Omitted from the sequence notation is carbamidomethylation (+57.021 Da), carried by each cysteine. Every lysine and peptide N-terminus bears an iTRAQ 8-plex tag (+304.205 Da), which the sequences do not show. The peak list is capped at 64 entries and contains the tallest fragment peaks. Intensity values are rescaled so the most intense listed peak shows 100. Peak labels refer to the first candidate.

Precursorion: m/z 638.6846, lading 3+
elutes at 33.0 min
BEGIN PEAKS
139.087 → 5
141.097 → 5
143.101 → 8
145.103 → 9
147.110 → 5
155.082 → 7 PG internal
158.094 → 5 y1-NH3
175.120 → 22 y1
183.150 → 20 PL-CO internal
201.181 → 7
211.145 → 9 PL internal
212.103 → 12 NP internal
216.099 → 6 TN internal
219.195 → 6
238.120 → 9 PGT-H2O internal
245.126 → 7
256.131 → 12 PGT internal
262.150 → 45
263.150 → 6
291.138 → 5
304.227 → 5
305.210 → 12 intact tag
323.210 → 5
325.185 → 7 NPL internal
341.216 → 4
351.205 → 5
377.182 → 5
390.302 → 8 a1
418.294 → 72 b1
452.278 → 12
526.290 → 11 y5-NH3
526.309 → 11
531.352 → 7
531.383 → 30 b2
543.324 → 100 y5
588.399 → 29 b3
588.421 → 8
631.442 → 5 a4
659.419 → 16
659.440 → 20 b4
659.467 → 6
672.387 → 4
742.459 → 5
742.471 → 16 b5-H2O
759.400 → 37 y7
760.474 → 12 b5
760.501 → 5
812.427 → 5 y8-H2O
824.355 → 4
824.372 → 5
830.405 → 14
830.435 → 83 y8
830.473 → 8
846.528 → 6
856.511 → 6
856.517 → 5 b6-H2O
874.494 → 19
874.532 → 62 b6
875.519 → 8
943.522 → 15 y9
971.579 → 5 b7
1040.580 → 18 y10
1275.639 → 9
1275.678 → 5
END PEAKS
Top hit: LIGATNPLASEPGTIR (0.99)
Mods: only the fixed ones
Chemical formula: C77[13C]7H144N23[15N]O26
Monoisotopic mass: 1913.0889 Da
Precursor mass error: -29.7 ppm
Share of listed intensity explained: 69%
Bonds covered: 11 of 15
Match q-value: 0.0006
Residues whose order the peaks leave open: S10-E11, P12-I15

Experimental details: Material from Arachis hypogaea was analysed. Conditions of this sample: run type: fraction series; material: shell; extract: high-pH reversed-phase peptide fraction; itraq channels: mixed treatment conditions. For digestion, trypsin was used. Spectrometer: TripleTOF 5600.